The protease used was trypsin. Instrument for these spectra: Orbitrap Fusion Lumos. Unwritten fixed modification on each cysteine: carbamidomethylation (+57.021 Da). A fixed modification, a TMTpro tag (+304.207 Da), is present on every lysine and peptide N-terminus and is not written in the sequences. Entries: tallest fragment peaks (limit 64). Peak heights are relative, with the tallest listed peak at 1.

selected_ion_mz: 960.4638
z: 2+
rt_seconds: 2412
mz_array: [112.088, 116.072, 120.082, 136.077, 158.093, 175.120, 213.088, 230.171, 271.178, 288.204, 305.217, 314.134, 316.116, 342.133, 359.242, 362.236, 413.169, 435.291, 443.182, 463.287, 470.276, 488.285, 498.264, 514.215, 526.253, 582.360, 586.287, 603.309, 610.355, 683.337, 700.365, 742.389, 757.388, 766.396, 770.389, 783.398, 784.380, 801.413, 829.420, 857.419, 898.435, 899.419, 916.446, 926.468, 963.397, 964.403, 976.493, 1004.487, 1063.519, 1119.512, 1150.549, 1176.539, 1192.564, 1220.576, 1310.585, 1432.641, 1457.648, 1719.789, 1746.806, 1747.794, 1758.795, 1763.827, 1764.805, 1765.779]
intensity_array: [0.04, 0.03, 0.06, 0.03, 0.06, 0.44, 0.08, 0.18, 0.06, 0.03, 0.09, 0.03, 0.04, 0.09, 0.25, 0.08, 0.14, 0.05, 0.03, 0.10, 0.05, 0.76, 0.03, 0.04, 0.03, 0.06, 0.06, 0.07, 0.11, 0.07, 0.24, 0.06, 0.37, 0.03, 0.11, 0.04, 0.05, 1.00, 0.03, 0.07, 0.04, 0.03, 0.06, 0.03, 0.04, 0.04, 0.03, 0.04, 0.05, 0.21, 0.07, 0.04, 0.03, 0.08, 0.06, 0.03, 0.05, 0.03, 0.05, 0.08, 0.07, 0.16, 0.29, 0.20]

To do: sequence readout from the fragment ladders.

In neutral form, the 2+ precursor at m/z 960.4638 has a mass of 1918.913 Da.

For the y series, read from the C-terminus and start from water plus a proton (19.018):
y1 175.120: +156.102 = R
y2 288.204: +113.084 = L/I
y3 359.242: +71.038 = A
y4 488.285: +129.043 = E
y5 603.309: +115.024 = D
y6 700.365: +97.056 = P
y7 801.413: +101.048 = T
y8 916.446: +115.033 = D
y9 1063.519: +147.073 = F
y10 1150.549: +87.030 = S
y11 1310.585: +160.036 = C(+57.02)
y12 1457.648: +147.063 = F
Interval from the last y ion to the full peptide (MH+): 462.27 = a gap that could be A + S, or G + T, after taking off the terminal +304.21

Series: b; read from: N-terminus; start: a proton (1.007):
b1 362.236: +361.229 = G with the terminal +304.21
b2 463.287: +101.051 = T
b3 610.355: +147.068 = F
b4 770.389: +160.034 = C(+57.02)
b5 857.419: +87.030 = S
b6 1004.487: +147.068 = F
b7 1119.512: +115.025 = D
b8 1220.576: +101.064 = T
b10 1432.641: +212.065 = a gap that could be D + P

Answer: the peptide is GTFCSFDTPDEAIR, with calculated mass 1918.906 Da. Note that the steps do not separate L from I.

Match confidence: 99%
Fragment annotation:
- 175.120: y1
- 288.204: y2
- 359.242: y3
- 488.285: y4
- 603.309: y5
- 700.365: y6
- 801.413: y7
- 916.446: y8
- 1063.519: y9
- 1150.549: y10
- 1310.585: y11
- 1457.648: y12
- 362.236: b1
- 463.287: b2
- 610.355: b3
- 770.389: b4
- 857.419: b5
- 1004.487: b6
- 1119.512: b7
- 1220.576: b8
- 1432.641: b10
- 158.093: y1-NH3
- 271.178: y2-NH3
- 470.276: y4-H2O
- 586.287: y5-NH3
- 683.337: y6-NH3
- 783.398: y7-H2O
- 784.380: y7-NH3
- 898.435: y8-H2O
- 899.419: y8-NH3
- 435.291: a2
- 582.360: a3
- 742.389: a4
- 829.420: a5
- 976.493: a6
- 1192.564: a8
- 213.088: internal PD
- 314.134: internal DTP
- 316.116: internal DEA
- 342.133: internal PDE
- 413.169: internal PDEA
- 443.182: internal TPDE
- 526.253: internal PDEAI
- 112.088: R-NH3 immonium
- 120.082: F immonium
- 305.217: whole tag